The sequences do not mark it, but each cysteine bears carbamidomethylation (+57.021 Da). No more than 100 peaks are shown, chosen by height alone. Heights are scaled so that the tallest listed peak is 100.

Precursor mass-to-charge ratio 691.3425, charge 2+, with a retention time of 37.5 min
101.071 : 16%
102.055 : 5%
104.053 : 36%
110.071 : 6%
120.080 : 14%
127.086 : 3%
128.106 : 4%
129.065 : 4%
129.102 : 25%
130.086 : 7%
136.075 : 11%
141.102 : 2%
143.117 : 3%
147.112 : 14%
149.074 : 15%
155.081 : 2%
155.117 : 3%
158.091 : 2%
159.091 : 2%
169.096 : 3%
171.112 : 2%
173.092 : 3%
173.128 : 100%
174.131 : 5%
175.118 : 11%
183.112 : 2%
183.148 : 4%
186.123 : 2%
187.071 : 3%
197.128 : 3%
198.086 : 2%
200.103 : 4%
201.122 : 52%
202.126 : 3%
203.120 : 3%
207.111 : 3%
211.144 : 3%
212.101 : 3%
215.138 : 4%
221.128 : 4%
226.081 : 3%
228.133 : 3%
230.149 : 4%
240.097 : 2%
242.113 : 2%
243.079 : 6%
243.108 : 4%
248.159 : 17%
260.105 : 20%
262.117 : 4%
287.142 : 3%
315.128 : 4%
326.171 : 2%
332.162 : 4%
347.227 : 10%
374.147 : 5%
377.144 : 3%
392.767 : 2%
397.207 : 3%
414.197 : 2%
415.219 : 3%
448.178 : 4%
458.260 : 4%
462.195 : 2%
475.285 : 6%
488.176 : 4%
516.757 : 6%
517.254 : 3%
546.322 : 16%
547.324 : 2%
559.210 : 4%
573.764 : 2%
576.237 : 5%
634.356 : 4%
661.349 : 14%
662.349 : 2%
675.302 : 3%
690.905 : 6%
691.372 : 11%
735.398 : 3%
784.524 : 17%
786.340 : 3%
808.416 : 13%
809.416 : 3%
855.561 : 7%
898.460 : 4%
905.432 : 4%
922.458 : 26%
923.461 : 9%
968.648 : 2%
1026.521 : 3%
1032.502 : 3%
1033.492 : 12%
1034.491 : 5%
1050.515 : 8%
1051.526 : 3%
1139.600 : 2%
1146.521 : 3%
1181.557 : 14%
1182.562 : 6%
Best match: TVMQNFDAQVTK
How sure: confident
Other candidates: none close
Modified residues: none | Monoisotopic mass: 1380.6708 Da | Backbone bonds with an ion: 10 of 11 | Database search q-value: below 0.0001 | Precursor neutral mass: 1380.670 Da
Labelled peaks: {"101.071": "immonium Q", "104.053": "immonium M", "120.080": "immonium F", "129.102": "y1-H2O", "130.086": "y1-NH3", "147.112": "y1", "173.128": "a2", "174.131": "a2 M+1", "183.112": "b2-H2O", "187.071": "int DA", "200.103": "int AQ", "201.122": "b2", "202.126": "b2 M+1", "228.133": "int QV", "230.149": "y2-H2O", "243.108": "int QN", "248.159": "y2", "260.105": "int MQ", "262.117": "int NF", "315.128": "int DAQ", "332.162": "b3", "347.227": "y3", "374.147": "int MQN", "377.144": "int NFD", "414.197": "int DAQV", "448.178": "int NFDA", "458.260": "y4-NH3", "462.195": "int FDAQ", "475.285": "y4", "516.757": "y9-H2O(2+)", "517.254": "y9-H2O(2+) M+1", "546.322": "y5", "547.324": "y5 M+1", "661.349": "y6", "662.349": "y6 M+1", "808.416": "y7", "809.416": "y7 M+1", "905.432": "y8-NH3", "922.458": "y8", "923.461": "y8 M+1", "1032.502": "y9-H2O", "1033.492": "y9-NH3", "1034.491": "y9-NH3 M+1", "1050.515": "y9", "1051.526": "y9 M+1", "1181.557": "y10", "1182.562": "y10 M+1"}

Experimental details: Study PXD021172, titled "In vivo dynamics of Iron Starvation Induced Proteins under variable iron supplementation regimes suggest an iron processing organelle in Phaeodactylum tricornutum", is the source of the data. Source species: Phaeodactylum tricornutum. The sample was digested using trypsin. MS instrument: Q Exactive Plus.